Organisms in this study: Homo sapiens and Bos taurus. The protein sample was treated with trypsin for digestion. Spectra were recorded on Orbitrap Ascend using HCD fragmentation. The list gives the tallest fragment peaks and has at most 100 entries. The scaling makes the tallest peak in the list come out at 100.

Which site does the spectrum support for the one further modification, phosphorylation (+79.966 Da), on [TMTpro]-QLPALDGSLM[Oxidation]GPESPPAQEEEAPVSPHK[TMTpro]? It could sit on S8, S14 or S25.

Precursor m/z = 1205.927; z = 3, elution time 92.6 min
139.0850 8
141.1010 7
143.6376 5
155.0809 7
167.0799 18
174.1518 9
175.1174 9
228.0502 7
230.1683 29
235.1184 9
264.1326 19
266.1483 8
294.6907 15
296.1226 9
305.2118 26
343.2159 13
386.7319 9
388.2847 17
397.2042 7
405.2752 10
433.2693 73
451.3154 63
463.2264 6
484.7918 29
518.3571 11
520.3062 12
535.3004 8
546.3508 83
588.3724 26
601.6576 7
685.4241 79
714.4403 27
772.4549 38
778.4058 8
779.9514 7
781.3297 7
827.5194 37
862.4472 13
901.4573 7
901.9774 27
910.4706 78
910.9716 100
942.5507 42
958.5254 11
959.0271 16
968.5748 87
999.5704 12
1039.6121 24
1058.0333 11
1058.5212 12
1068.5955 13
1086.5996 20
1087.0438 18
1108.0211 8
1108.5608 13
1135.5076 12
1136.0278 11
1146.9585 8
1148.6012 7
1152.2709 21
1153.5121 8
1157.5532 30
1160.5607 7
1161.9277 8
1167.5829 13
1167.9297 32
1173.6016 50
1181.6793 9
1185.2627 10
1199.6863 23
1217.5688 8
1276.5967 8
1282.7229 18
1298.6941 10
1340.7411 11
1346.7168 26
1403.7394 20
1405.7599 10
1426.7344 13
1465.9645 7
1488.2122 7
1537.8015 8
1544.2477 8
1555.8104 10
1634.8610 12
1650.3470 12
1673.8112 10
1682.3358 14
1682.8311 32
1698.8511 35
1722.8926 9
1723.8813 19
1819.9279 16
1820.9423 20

The site is S14: [TMTpro]-QLPALDGSLM[Oxidation]GPES[Phospho]PPAQEEEAPVSPHK[TMTpro]. With the modification on S14 there is a fit to b(8) at 1086.5996, b(9) at 1199.6863 and b(10) at 1346.7168; with it on S8 there is not. Modification at S14 explains y(4) at 772.4549, y(14) 2+ at 910.4706 and y(6) at 968.5748; modification at S25 does not.

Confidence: confident
Fragment assignments:
451.3154,y(1)
588.3724,y(2)
294.6907,y(2) 2+
685.4241,y(3)
343.2159,y(3) 2+
772.4549,y(4)
386.7319,y(4) 2+
968.5748,y(6)
484.7918,y(6) 2+
1039.6121,y(7)
520.3062,y(7) 2+
1426.7344,y(10)
1722.8926,y(13)
1819.9279,y(14)
910.4706,y(14) 2+
433.2693,b(1)
546.3508,b(2)
714.4403,b(4)
827.5194,b(5)
942.5507,b(6)
999.5704,b(7)
1086.5996,b(8)
1199.6863,b(9)
1346.7168,b(10)
1403.7394,b(11)
901.4573,y(14)-H2O 2+
1058.0333,y(17)-H3PO4 2+
1068.5955,b(8)-H2O
1181.6793,b(9)-H2O
1282.7229,b(10)-CH4SO
1698.8511,b(14)-H3PO4
405.2752,a(1)
518.3571,a(2)
155.0809,int(GP)
235.1184,int(PH)
266.1483,int(PPA)
397.2042,int(PALD)
305.2118,whole tag
910.9716,y(14) 2+ isotope
1723.8813,y(13) isotope
1820.9423,y(14) isotope